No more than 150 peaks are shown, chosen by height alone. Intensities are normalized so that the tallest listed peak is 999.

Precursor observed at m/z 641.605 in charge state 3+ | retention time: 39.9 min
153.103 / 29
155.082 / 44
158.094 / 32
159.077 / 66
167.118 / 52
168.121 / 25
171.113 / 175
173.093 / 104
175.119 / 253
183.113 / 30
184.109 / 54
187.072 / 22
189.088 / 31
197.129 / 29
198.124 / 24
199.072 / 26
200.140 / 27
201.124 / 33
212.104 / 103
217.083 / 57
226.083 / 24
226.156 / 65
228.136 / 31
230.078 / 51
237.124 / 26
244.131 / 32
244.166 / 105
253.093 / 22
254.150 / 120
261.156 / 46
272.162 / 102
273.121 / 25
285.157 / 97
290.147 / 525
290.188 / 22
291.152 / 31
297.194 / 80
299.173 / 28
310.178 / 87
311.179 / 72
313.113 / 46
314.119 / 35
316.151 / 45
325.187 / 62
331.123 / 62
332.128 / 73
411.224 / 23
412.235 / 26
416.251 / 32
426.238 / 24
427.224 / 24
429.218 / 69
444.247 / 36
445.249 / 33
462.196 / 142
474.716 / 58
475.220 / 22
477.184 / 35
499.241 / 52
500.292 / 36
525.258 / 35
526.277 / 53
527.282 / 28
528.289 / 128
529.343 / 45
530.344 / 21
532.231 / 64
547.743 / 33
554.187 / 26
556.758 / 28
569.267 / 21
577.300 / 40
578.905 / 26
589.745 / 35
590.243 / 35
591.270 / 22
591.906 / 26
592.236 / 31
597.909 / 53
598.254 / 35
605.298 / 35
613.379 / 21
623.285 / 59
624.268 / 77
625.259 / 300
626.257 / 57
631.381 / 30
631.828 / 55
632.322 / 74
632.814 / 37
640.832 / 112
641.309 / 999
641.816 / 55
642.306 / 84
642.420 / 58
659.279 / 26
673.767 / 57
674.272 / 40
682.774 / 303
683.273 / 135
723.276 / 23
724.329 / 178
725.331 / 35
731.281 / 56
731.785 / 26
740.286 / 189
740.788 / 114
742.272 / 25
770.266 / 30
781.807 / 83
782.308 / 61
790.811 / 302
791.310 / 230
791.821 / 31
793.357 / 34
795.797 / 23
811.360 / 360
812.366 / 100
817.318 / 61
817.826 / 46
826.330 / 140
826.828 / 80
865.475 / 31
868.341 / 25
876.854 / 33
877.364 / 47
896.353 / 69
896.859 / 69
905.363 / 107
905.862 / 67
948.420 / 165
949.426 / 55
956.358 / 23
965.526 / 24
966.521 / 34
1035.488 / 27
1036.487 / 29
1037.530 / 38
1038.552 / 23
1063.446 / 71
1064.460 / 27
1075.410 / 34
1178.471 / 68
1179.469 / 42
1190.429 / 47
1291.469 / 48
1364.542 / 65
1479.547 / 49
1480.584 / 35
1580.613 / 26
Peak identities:
y2	290.15
y7	811.36
y12^2	682.77
y14^2	790.81
y5	625.26
y1	175.12
y14^2 iso1	791.31
y13^2	740.29
y6	724.33
b2	171.11
y8	948.42
y4	462.20
y15^2	826.33
y12^2 iso1	683.27
b3-18	254.15
y13^2 iso1	740.79
y17^2	905.36
a3	244.17
TA internal	173.09
b3	272.16
y7 iso1	812.37
y14-18^2	781.81
y15^2 iso1	826.83
y9	1063.45
y17-18^2	896.35
y17-18^2 iso1	896.86
y10	1178.47
y17^2 iso1	905.86
GT internal	159.08
y12	1364.54
y9^2	532.23
b4-18	325.19
y15-18^2	817.32
y14-18^2 iso1	782.31
y8^2	474.72
y12-18^2	673.77
y5 iso1	626.26
TD internal	217.08
y13-18^2	731.28
y8 iso1	949.43
y15-18^2 iso1	817.83
TA-18 internal	155.08
y10 iso1	1179.47
y12-18^2 iso1	674.27
b5	444.25
y6 iso1	725.33
y10^2	589.75
y10^2 iso1	590.24
y7-18	793.36
y16^2	876.85
y1-17	158.09
a5	416.25
y2 iso1	291.15
TD-28 internal	189.09
b2-18	153.10
y13-18^2 iso1	731.79
y14	1580.61
TD-18 internal	199.07
y2-17	273.12
y16-17^2	868.34
b5-18	426.24
y8^2 iso1	475.22
GE internal	187.07
DH internal	253.09
Rank 1: LGTATDGEN(deam)DHSVYGDDR - secure
Bonds covered: 15 of 17; Protein: 30K protein 8 (100146102, H9J4M4); Precursor neutral mass: 1921.793 Da; Stretches of unproven order: G7-E8, G15-D16

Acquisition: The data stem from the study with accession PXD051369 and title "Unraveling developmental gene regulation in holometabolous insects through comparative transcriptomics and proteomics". Sample species: Bombyx mori. Digestion protease: trypsin. Fragmentation was carried out by HCD, with Orbitrap Exploris 480 as the instrument.